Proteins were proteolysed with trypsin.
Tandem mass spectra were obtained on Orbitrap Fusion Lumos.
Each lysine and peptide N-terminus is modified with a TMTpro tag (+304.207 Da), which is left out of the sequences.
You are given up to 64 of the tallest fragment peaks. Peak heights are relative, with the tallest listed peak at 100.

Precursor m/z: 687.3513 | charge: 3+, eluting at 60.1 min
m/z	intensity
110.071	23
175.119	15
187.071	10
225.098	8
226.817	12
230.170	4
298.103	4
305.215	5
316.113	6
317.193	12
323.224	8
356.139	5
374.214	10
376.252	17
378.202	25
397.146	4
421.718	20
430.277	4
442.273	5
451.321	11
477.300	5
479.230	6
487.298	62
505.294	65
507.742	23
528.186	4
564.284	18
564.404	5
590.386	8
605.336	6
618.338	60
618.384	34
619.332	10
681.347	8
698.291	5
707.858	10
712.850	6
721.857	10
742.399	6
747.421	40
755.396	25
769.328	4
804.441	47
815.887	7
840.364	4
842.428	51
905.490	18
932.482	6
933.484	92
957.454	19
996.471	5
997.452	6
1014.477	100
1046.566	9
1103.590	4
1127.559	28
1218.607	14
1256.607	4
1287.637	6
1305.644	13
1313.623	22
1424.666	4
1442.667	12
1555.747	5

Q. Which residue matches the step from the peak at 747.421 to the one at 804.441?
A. The gap equals 57.020 and corresponds to glycine (G), which has a residue mass of 57.021.

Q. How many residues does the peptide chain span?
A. Peptide length = 17 residues.

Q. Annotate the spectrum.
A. 1014.477 = y10 | 933.484 = b6 | 505.294 = b2 | 487.298 = y5 | 618.338 = y6 | 842.428 = y8 | 804.441 = b5 | 747.421 = b4 | 1127.559 = y11 | 378.202 = y7++ | 755.396 = y7 | 110.071 = imm(H) | 507.742 = y10++ | 1313.623 = y13 | 421.718 = y8++ | 957.454 = y9 | 564.284 = y11++ | 905.490 = a6 | 376.252 = b1 | 175.119 = y1 | 1218.607 = b9 | 1305.644 = b10 | 1442.667 = y14 | 317.193 = y3 | 187.071 = int EG | 721.857 = b11++ | 1046.566 = b7 | 681.347 = p-H2O+++ | 590.386 = a3 | 225.098 = int SH | 815.887 = b13++ | 479.230 = y9++ | 997.452 = y10-NH3 | 1287.637 = b10-H2O | 316.113 = int EGE | 712.850 = b11-H2O++ | 1555.747 = y15 | 996.471 = y10-H2O | 477.300 = a2 | 356.139 = int SHM | 305.215 = intact tag | 1424.666 = y14-H2O | 1103.590 = b8 | 1256.607 = y12 | 430.277 = y4 | 298.103 = int EGE-H2O | 397.146 = int GDSH

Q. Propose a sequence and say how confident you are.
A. AEIEGEIGDSHMGLAAR
Confidence: 99%

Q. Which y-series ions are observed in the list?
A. y1, y3, y4, y5, y6, y7, y8, y9, y10, y11, y12, y13, y14 and y15.

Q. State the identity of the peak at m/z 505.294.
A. mz=505.294; ion=b2; description=the first 2 residues (AE), charge 1+

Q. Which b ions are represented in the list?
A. b1, b2, b4, b5, b6, b7, b8, b9, b10, b11 and b13.